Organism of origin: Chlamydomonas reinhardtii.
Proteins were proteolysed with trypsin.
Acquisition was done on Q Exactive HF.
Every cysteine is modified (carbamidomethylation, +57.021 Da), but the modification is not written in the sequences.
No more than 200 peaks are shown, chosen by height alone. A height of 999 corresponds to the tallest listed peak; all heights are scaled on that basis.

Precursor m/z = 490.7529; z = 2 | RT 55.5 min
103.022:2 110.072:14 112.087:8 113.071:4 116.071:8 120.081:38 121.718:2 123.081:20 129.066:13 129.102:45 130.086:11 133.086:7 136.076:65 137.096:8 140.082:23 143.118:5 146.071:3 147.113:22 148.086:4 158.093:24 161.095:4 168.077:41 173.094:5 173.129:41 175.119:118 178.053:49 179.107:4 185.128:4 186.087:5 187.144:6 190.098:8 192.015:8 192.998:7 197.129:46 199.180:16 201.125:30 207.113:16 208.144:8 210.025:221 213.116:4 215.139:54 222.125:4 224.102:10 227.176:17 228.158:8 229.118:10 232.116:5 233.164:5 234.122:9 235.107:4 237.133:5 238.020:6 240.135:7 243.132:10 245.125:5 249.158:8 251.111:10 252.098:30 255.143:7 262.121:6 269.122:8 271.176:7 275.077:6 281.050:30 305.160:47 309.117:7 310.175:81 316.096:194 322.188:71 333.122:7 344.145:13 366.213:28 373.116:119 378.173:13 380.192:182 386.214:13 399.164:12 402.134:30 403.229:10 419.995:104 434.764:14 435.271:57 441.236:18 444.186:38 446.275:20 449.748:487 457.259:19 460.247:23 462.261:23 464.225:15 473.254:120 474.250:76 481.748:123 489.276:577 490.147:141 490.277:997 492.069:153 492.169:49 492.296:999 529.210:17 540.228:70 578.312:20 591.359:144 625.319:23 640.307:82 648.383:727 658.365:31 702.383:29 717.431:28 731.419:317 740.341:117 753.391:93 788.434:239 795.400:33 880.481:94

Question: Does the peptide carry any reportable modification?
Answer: Yes, it carries oxidation on M3.

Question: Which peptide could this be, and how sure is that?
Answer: QGM(ox)GVGLFR
Estimated confidence: very strong, 99%

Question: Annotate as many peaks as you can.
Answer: y(1) at 175.119, y(2) at 322.188, y(3) at 435.271, y(5) at 591.359, y(6) at 648.383, b(2) at 186.087, b(3) at 333.122, y(2)-NH3 at 305.160, y(7)-CH4SO at 731.419, b(2)-H2O at 168.077, b(3)-CH4SO at 269.122, b(3)-NH3 at 316.096, b(4)-NH3 at 373.116, b(6)-NH3 at 529.210, a(2) at 158.093, parent-H2O 2+ at 481.748, Imm-R-NH3 at 112.087, Imm-F at 120.081

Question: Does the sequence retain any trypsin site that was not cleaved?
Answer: The peptide contains none.

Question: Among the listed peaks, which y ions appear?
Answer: y1, y2, y3, y5 and y6.

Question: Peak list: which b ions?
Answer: b2 and b3.

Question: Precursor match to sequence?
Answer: The calculated m/z comes out at 490.7527, for an error of +0.3 ppm.